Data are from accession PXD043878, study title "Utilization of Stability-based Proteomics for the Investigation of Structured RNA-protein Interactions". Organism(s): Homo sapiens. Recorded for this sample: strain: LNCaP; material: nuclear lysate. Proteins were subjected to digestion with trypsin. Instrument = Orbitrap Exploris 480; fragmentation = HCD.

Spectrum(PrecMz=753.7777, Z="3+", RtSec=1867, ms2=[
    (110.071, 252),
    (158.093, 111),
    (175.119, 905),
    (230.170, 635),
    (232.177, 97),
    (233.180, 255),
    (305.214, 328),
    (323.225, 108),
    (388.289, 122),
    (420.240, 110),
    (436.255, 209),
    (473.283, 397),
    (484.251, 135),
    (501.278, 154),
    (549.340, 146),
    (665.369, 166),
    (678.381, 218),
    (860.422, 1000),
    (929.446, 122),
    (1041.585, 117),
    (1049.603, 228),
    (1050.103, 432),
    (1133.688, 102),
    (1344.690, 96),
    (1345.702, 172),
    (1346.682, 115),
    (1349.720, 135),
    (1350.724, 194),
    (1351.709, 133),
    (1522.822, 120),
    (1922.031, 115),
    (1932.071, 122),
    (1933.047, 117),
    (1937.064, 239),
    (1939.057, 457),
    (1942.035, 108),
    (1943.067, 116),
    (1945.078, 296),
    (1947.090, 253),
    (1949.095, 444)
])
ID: [TMTpro]-K[TMTpro]MEEVK[TMTpro]EANIR (0.90)
PTMs: a TMTpro tag on the N-terminus, a TMTpro tag on K1 and a TMTpro tag on K6; Explained intensity: 20%; Bond coverage: 4 of 10; Protein match: Poly [ADP-ribose] polymerase 1 (PARP1, P09874); Position in protein: 442-452; Protein's organism: Homo sapiens; Precursor neutral mass: 2258.311 Da
Identified fragments: 158.093 -> y1-NH3 | 175.119 -> y1 | 305.214 -> cleaved tag | 473.283 -> y4 | 1133.688 -> y7 | 1522.822 -> y10